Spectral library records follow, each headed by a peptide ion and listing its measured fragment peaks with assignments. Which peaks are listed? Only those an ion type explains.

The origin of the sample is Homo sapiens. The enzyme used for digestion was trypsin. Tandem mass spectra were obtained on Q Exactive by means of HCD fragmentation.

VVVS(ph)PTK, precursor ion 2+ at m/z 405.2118
mz:129.1021 int:70 "y1-H2O"
mz:130.0863 int:12 "y1-NH3"
mz:147.1125 int:67 "y1"
mz:171.1492 int:832 "a2"
mz:199.1440 int:173 "b2"
mz:230.1506 int:13 "y2-H2O"
mz:248.1602 int:40 "y2"
mz:327.2019 int:19 "y3-H2O"
mz:345.2126 int:179 "y3"
mz:414.2351 int:175 "y4-H3PO4"
mz:512.2116 int:25 "y4"
mz:513.3034 int:1000 "y5-H3PO4"
mz:611.2784 int:83 "y5"
mz:612.3716 int:316 "y6-H3PO4"
mz:710.3497 int:67 "y6"
How sure: very strong